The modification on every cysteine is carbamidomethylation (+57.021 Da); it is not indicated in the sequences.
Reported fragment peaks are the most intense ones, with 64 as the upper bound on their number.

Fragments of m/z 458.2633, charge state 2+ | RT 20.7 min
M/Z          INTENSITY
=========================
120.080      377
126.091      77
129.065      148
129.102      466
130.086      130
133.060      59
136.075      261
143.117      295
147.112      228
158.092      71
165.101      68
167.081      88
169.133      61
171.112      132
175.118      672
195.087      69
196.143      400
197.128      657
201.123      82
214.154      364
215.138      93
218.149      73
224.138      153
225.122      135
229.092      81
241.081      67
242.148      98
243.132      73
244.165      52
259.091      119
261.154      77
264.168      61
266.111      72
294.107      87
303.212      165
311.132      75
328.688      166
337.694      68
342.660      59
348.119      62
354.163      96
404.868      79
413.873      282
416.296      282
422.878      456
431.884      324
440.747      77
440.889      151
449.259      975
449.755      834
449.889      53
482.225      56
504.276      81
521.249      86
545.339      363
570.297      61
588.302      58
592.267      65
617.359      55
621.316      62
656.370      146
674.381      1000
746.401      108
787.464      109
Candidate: QLEELKR (low, 50%); else QIEELKR (low, 50%)
The I/L forms fit the peaks equally well.
Neutral mass: 914.512 Da
Peaks accounted for (top candidate): 158.092 = y(1)-17 | 175.118 = y(1) | 214.154 = a(2) | 215.138 = internal-LE-28 | 224.138 = b(2)-18 | 225.122 = b(2)-17 | 241.081 = internal-EE-18 | 242.148 = b(2) | 243.132 = internal-LE | 259.091 = internal-EE | 264.168 = y(4)-18(2+) | 303.212 = y(2) | 328.688 = y(5)-18(2+) | 337.694 = y(5)(2+) | 354.163 = b(3)-17 | 416.296 = y(3) | 449.259 = p-18(2+) | 449.755 = p-17(2+) | 482.225 = b(4)-18 | 545.339 = y(4) | 656.370 = y(5)-18 | 674.381 = y(5) | 787.464 = y(6)

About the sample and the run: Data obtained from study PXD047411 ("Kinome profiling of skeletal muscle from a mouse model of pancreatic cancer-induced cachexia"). Species of origin: Mus musculus. Enzyme used for proteolysis: trypsin. Note that the data were acquired on Q Exactive HF with HCD fragmentation.